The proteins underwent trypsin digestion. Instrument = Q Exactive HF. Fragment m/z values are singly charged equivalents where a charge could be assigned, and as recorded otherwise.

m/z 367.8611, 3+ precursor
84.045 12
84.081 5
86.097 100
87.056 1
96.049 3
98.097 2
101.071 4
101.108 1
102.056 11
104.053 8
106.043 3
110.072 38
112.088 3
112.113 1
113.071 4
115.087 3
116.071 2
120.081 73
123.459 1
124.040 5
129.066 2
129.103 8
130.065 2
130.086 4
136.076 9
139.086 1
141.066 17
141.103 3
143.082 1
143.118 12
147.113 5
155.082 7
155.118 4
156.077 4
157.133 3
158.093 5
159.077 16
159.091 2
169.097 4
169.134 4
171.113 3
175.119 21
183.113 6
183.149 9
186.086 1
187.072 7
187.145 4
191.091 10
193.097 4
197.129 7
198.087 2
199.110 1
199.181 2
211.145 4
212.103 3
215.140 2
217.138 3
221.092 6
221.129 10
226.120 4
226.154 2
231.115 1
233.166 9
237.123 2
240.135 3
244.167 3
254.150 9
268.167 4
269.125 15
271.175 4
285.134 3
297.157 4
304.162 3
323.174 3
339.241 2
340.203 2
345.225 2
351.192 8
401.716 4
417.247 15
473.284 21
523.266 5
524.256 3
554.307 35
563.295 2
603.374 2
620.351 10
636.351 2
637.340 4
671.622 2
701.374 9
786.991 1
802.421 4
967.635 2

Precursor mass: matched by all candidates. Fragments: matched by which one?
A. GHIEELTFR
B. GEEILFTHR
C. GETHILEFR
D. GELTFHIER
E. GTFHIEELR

D, which is GELTFHIER. In terms of matched b and y ions, the counts are 1 for A, 2 for B, 3 for C, 9 for D and 3 for E.

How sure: 99%
Peak annotations:
175.119	y1
304.162	y2
417.247	y3
554.307	y4
701.374	y5
351.192	y5++
802.421	y6
401.716	y6++
187.072	b2
158.093	y1-NH3
159.077	a2
187.145	internal LT-CO
197.129	internal LT-H2O
215.140	internal LT
285.134	internal FH
84.045	imm. E-H2O
86.097	imm. L/I
102.056	imm. E
110.072	imm. H
112.088	imm. R-NH3
120.081	imm. F